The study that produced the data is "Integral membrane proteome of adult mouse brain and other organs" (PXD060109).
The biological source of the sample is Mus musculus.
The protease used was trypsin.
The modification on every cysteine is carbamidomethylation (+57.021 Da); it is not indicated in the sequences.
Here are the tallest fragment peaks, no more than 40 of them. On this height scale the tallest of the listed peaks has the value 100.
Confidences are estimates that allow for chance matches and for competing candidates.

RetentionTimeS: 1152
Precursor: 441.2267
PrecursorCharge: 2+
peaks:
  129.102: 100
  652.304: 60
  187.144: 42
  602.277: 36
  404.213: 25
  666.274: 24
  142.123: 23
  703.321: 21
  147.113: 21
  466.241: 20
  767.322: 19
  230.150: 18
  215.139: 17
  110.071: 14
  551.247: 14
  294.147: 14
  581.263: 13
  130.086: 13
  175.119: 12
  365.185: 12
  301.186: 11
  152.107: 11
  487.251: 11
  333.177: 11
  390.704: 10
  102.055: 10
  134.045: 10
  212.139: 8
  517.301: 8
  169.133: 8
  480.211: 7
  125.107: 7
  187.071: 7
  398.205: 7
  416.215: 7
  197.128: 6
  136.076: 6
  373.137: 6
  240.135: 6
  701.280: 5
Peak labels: 652.304 [y6] | 466.241 [y4] | 230.150 [b2] | 581.263 [y5] | 175.119 [y1] | 301.186 [b3] | 390.704 [y7(2+)] | 212.139 [b2-H2O] | 398.205 [b4-H2O] | 416.215 [b4]
Peptide call: TKADGSFR, probability 99%
Calculated mass: 880.4403 Da
Intensity explained: 25%
Backbone bonds with an ion: 5 of 7
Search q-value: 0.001
Taxon: Mus musculus
Measured neutral mass: 880.439 Da
Residues whose order the peaks leave open: G5-F7
Apparently also in the isolation window: LTDADAM[+15.9949]K (2+, m/z 440.71): 147.113 [y1] | 215.139 [b2] | 294.147 [y2] | 365.185 [y3] | 480.211 [y4] | 551.247 [y5] | 666.274 [y6] | 767.322 [y7]